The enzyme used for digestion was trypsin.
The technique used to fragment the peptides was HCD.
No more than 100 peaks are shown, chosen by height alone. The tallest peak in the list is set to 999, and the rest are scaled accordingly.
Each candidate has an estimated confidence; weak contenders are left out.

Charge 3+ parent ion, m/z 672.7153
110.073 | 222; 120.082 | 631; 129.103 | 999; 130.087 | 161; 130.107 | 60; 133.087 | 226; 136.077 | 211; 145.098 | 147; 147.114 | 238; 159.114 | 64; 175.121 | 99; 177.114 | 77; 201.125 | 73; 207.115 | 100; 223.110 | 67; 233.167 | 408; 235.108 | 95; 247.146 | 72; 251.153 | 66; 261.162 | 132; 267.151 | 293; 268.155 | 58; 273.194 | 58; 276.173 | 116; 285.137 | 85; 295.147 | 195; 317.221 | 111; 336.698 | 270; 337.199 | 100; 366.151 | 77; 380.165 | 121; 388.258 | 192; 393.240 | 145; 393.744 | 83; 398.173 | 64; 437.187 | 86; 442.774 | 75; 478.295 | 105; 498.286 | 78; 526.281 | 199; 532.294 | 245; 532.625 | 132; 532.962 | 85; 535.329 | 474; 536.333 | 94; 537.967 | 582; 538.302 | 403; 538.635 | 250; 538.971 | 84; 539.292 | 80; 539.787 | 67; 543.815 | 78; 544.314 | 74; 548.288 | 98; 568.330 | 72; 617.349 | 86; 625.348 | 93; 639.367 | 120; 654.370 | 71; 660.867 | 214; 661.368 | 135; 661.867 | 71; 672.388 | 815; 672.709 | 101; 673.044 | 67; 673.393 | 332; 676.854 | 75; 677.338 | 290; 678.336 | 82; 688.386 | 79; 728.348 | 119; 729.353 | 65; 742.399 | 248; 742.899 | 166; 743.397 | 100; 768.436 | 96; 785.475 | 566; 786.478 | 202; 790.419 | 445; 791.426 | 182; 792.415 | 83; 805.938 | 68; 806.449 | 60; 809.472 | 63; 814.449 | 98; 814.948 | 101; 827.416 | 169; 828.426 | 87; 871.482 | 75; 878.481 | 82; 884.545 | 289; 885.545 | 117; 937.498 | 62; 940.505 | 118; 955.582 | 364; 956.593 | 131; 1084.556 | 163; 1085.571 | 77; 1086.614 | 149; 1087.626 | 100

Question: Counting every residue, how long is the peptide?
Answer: It contains 17 residues.

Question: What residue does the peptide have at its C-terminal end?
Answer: Lysine, i.e. K.

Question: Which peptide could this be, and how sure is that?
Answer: LFKKYSFM(ox)AVIHFAGLK
Reliability: high

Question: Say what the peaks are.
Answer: 147.11 y(1); 317.22 y(3); 159.11 y(3)++; 388.26 y(4); 535.33 y(5); 336.70 y(6)++; 785.48 y(7); 393.24 y(7)++; 884.55 y(8); 442.77 y(8)++; 955.58 y(9); 478.30 y(9)++; 625.35 y(11)++; 814.45 y(14)++; 261.16 b(2); 129.10 y(1)-H2O; 130.09 y(1)-NH3; 805.94 b(13)-H2O++; 233.17 a(2); 366.15 int. FM(ox)A; 380.17 int. YSF-H2O; 398.17 int. YSF; 110.07 immonium H; 120.08 immonium F; 136.08 immonium Y; 130.11 y(1)-H2O M+1; 337.20 y(6)++ M+1; 393.74 y(7)++ M+1; 536.33 y(5) M+1; 786.48 y(7) M+1; 814.95 y(14)++ M+1; 885.55 y(8) M+1; 956.59 y(9) M+1

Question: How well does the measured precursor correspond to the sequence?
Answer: Calculated m/z: 672.7095; error: +8.6 ppm.

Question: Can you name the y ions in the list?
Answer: y1, y3, y4, y5, y6, y7, y8, y9, y11 and y14.

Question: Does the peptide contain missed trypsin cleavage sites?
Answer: 2, namely after K3 and K4.

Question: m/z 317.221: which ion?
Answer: Ion y(3) is the peak at m/z 317.221: the last 3 residues (GLK), charge 1+.